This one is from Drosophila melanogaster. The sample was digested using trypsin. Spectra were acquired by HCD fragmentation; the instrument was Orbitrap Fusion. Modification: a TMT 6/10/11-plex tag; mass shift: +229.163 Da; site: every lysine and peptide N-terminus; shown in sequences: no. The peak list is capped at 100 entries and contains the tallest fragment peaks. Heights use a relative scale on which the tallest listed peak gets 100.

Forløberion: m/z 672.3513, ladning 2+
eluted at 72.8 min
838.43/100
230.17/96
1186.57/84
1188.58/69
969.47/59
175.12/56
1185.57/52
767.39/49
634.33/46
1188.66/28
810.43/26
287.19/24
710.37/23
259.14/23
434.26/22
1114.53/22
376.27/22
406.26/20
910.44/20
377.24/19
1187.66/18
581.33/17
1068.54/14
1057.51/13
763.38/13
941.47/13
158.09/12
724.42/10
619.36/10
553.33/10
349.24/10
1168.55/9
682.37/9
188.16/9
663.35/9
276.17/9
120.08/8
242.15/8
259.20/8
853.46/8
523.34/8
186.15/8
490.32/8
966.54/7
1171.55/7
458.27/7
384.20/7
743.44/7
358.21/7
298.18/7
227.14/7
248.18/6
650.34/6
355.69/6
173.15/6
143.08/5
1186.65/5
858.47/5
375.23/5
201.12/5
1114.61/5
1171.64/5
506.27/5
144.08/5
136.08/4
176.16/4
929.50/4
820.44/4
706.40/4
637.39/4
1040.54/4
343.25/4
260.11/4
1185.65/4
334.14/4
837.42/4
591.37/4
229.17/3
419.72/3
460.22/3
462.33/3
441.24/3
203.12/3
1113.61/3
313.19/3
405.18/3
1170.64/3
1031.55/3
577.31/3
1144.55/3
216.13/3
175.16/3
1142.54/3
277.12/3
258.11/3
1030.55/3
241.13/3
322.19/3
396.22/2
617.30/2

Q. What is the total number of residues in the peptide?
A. It contains 10 residues.

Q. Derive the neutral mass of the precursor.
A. With 1.00728 as the proton mass, (m/z − 1.00728) × 2 = 1342.688 Da.

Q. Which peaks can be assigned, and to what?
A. 175.12 -> y1, 276.17 -> y2, 375.23 -> y3, 506.27 -> y4, 577.31 -> y5, 634.33 -> y6, 763.38 -> y7, 910.44 -> y8, 1057.51 -> y9, 287.19 -> b1, 434.26 -> b2, 581.33 -> b3, 710.37 -> b4, 767.39 -> b5, 838.43 -> b6, 969.47 -> b7, 1068.54 -> b8, 158.09 -> y1-NH3, 259.14 -> y2-NH3, 358.21 -> y3-NH3, 617.30 -> y6-NH3, 259.20 -> a1, 406.26 -> a2, 553.33 -> a3, 682.37 -> a4, 810.43 -> a6, 941.47 -> a7, 1040.54 -> a8, 663.35 -> p-H2O(2+), 201.12 -> VT internal, 258.11 -> EGA internal, 260.11 -> GAM internal, 277.12 -> FE internal, 334.14 -> FEG internal, 405.18 -> FEGA internal, 120.08 -> imm(F), 230.17 -> intact tag

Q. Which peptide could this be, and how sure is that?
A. GFFEGAMVTR (99%)

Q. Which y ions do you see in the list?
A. y1, y2, y3, y4, y5, y6, y7, y8 and y9.

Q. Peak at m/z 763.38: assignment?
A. The ion y7 gives the peak at m/z 763.38; it corresponds to the last 7 residues (EGAMVTR), charge 1+.

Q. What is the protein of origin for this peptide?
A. Coatomer subunit alpha (alphaCOP, O77285), residues 815 to 824.

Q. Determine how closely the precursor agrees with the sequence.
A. The m/z calculates to 672.3526, so the error is -1.9 ppm.